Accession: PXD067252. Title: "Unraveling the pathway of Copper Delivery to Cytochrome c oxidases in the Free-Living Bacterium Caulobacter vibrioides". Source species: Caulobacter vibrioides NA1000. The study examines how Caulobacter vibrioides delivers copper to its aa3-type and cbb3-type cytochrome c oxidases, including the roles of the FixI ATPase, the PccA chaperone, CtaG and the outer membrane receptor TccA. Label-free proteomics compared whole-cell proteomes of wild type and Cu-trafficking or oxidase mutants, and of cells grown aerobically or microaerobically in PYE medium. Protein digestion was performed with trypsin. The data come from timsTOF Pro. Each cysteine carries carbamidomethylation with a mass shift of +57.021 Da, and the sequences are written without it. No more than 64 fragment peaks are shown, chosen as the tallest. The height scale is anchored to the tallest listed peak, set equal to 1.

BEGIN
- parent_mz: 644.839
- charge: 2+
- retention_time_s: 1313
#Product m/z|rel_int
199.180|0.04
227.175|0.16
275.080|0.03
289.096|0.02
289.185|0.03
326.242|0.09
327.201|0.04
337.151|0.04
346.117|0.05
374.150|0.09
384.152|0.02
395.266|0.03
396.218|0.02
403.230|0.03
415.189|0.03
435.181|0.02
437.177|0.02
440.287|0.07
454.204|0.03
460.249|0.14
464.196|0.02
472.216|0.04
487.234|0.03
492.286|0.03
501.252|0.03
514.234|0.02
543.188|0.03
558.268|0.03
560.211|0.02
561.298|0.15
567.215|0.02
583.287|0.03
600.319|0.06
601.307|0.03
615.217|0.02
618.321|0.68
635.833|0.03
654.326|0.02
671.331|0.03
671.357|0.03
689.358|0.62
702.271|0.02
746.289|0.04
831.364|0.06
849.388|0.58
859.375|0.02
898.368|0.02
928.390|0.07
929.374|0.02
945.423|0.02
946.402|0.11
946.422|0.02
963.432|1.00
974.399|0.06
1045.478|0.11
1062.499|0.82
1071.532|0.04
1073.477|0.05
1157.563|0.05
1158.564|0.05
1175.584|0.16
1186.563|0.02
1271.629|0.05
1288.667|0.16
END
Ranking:
1. ILVNCAGTGNAAK: 99%
Modifications: only the fixed ones
Formula: C53H93N17O18S
Calculated monoisotopic mass: 1287.6605 Da
Share of listed intensity explained: 85%
Protein: 3-hydroxyacyl CoA dehydrogenase (CCNA_00123, A0A0H3C4J0)
Protein positions: 81-93
Neutral mass: 1287.663 Da
Peak annotations: {"y(3)": 289.185, "y(4)": 403.230, "y(5)": 460.249, "y(6)": 561.298, "y(7)": 618.321, "y(8)": 689.358, "y(9)": 849.388, "y(10)": 963.432, "y(11)": 1062.499, "y(12)": 1175.584, "b(2)": 227.175, "b(3)": 326.242, "b(4)": 440.287, "b(5)": 600.319, "b(6)": 671.357, "b(11)": 1071.532, "y(10)-H2O": 945.423, "y(10)-NH3": 946.402, "y(11)-NH3": 1045.478, "y(12)-H2O": 1157.563, "y(12)-NH3": 1158.564, "b(5)-NH3": 583.287, "b(6)-NH3": 654.326, "a(2)": 199.180, "precursor-H2O 2+": 635.833, "precursor": 1288.667, "internal NC": 275.080, "internal CAG": 289.096, "internal LVN": 327.201, "internal NCA": 346.117, "internal VNC": 374.150, "internal LVNC": 487.234, "y(10)-H2O isotope": 946.422}